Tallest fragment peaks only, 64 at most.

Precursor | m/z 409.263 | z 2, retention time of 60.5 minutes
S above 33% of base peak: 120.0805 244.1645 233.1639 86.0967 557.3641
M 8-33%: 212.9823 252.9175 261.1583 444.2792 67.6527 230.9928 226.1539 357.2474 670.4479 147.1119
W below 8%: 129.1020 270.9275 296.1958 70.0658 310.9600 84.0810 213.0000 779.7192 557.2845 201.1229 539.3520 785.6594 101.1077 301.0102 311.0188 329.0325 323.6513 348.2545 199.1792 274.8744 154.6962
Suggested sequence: FILSLPK, probability 0.98
Molecular formula: C41H68N8O9
Share of listed intensity explained: 85%
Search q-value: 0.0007
Measured neutral mass: 816.511 Da
Explained peaks:
immonium F: 120.0805
y2: 244.1645
a2: 233.1639
immonium L/I: 86.0967
y5: 557.3641
b2: 261.1583
y4: 444.2792
y2-18: 226.1539
y3: 357.2474
y6: 670.4479
y1: 147.1119
y1-18: 129.1020
immonium P: 70.0658
immonium K-17: 84.0810
int. LS: 201.1229
y5-18: 539.3520
immonium K: 101.1077

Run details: Biological source: Paramecium tetraurelia. Proximity-labelled proteins separated in gel; plugs destained, reduced (DTT), alkylated (IAA), trypsin digested, ZipTip desalted; nano-LC C18 98-min gradient on Q Exactive Plus, positive mode, Top20 HCD DDA. The peptides come from proteins digested with trypsin.